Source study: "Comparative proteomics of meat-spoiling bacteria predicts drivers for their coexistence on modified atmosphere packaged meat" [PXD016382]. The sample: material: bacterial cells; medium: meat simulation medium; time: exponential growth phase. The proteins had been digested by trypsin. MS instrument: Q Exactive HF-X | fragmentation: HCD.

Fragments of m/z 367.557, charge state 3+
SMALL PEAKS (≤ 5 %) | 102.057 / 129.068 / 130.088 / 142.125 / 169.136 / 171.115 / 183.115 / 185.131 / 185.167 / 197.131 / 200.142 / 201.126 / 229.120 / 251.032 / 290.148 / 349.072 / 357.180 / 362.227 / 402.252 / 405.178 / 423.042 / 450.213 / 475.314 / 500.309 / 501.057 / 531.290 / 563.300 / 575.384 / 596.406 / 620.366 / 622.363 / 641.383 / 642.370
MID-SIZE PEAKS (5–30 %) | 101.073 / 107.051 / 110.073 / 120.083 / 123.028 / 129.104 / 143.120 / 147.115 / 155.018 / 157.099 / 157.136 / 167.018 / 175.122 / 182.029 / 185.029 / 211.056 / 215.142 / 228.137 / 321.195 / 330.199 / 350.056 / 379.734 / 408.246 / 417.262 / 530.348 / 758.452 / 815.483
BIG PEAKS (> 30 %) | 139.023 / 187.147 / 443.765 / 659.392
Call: TLAGVELNRK
P(correct): 0.99
PTMs: none
Chemical formula: C47H85N15O15
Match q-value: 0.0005
From protein: Large ribosomal subunit protein bL20 (rplT, A0AB35FYJ0)
Protein's organism: Leuconostoc gelidum
Neutral mass: 1099.649 Da
Specificity: one end was not made by the enzyme
Marked peaks:
  147.12 y1 +K
  417.26 y3 +NR
  530.35 y4 +L
  659.39 y5 +E
  330.20 y5++
  379.73 y6++ +V
  815.48 y7 +G
  408.25 y7++
  443.77 y8++ +A
  500.31 y9++ +L
  215.14 b2 +TL
  129.10 y1-H2O
  130.09 y1-NH3
  641.38 y5-H2O
  642.37 y5-NH3
  321.20 y5-H2O++
  197.13 b2-H2O
  187.15 a2
  101.07 int(AG-CO)
  129.07 int(AG)
  157.10 int(GV)
  157.14 int(LA-CO)
  185.13 int(LA)
  200.14 int(LN-CO)
  201.13 int(VE-CO)
  228.14 int(LN)
  229.12 int(VE)
  357.18 int(ELN)
  102.06 imm. E